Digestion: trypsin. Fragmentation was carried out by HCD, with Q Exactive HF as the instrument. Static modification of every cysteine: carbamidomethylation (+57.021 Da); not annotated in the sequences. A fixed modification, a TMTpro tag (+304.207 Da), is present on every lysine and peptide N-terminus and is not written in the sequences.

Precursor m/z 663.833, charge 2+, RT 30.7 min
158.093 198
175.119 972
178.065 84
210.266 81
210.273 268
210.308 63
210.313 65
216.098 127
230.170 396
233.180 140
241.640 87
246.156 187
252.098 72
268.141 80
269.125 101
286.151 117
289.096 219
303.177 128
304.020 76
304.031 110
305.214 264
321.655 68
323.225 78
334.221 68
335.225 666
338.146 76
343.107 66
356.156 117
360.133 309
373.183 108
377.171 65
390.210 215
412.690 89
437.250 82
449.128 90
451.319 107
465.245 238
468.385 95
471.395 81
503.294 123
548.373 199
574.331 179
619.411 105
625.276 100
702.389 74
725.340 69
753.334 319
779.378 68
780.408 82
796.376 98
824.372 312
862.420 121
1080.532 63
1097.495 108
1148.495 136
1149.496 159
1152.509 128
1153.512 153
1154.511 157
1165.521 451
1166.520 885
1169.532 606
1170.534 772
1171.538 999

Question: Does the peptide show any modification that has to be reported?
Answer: No, none.

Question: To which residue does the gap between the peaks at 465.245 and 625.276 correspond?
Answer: The observed gap, 160.031, agrees with the residue mass of cysteine (C) with carbamidomethylation, 160.031.

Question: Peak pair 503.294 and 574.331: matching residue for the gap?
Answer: Spacing 71.037 -> alanine (A), residue mass 71.037.

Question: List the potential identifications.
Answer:
1. CCQALSQR (0.99)

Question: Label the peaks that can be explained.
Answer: y1-NH3 at 158.093, y1 at 175.119, y2-NH3 at 286.151, y2 at 303.177, whole tag at 305.214, int. CQA at 360.133, y3-NH3 at 373.183, y3 at 390.210, a1 at 437.250, b1 at 465.245, y4 at 503.294, y5 at 574.331, b2 at 625.276, y6 at 702.389, a3 at 725.340, b3 at 753.334, a4 at 796.376, b4 at 824.372, y7 at 862.420

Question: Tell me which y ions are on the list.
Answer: y1, y2, y3, y4, y5, y6 and y7.